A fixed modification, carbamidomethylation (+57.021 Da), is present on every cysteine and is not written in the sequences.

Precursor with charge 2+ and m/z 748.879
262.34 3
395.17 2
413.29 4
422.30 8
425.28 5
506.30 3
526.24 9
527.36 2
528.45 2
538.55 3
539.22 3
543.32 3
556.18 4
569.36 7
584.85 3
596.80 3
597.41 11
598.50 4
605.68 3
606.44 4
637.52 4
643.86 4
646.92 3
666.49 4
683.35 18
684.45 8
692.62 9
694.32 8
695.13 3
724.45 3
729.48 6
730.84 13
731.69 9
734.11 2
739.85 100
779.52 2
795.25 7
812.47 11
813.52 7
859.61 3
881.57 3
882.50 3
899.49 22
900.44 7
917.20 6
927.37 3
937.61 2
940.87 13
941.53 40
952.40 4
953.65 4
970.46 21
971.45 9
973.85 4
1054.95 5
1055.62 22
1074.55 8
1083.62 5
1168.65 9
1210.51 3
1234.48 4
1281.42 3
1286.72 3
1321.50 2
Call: QSIINPDWNFEK[Label:13C(6)]
Certainty: very high, 99%
Alternative assignments: none found
PTMs: a heavy SILAC label on K12 | Theoretical neutral mass: 1495.7403 Da | Backbone bonds with an ion: 5 of 11 | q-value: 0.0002 | Source protein: Vesicle-fusing ATPase (Nsf, P46460) | Residues: 206-217 | Organism: Mus musculus | Neutral mass: 1495.743 Da
Assigned peaks:
y4	543.32
y5	729.48
y7	941.53
y8	1055.62
y9	1168.65
y4-NH3	526.24
b4-NH3	425.28
b5-NH3	539.22
b8-NH3	937.61
p-H2O++	739.85
y4-NH3 M+1	527.36

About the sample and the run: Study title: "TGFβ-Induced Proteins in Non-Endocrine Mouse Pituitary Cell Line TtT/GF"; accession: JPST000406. The material is from Mus musculus. Recorded for this sample: strain: TtT/GF; material: cultured cells; silac mix: vehicle (light) and TGFβ (heavy); fraction: fraction 4. Protease used: trypsin. Instrument = LTQ Orbitrap. MS2 resolution: low (0.5 m/z tolerance).